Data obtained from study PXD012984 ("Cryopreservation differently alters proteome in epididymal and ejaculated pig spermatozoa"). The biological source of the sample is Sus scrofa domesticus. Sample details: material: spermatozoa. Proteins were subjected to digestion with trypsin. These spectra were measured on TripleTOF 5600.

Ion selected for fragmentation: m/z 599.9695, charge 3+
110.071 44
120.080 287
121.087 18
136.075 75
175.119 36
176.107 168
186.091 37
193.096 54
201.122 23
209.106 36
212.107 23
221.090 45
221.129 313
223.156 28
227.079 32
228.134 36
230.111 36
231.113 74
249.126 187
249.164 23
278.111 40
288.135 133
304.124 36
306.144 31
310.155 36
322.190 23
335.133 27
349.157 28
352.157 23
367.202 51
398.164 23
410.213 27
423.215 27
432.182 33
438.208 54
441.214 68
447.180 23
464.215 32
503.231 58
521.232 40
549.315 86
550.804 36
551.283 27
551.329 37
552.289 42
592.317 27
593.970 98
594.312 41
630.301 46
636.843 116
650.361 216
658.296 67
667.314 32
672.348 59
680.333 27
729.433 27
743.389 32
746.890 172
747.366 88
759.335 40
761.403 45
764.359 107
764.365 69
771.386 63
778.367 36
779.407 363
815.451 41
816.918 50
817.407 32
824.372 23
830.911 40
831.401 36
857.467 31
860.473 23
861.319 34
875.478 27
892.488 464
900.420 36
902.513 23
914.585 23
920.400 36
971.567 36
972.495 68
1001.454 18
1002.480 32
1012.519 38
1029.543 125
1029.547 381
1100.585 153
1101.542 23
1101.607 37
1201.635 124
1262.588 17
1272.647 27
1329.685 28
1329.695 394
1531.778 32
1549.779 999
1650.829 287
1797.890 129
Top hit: FTGYGATAHLETGGFIR
Match probability: 99%
Modifications: none | Formula: C82H120N22O24 | Precursor mass error: +1.2 ppm | Protein's organism: Sus scrofa | Residues whose order the peaks leave open: G13-I16
Interpreted peaks:
ion	m/z
imm(H)	110.071
imm(F)	120.080
imm(Y)	136.075
y1	175.119
a2	221.129
b2-H2O	231.113
b2	249.126
b3-H2O	288.135
b3	306.144
int(AHL)	322.190
y5	549.315
y10^2+	550.804
y11-H2O^2+	592.317
precursor-H2O^3+	593.970
y12^2+	636.843
y6	650.361
y14^2+	746.890
y7-H2O	761.403
y7	779.407
y16-H2O^2+	816.918
y16-NH3^2+	817.407
y8-NH3	875.478
y8	892.488
y9-NH3	1012.519
y9	1029.547
y10	1100.585
y11	1201.635
y13	1329.695
y15-H2O	1531.778
y15	1549.779
y16	1650.829
precursor	1797.890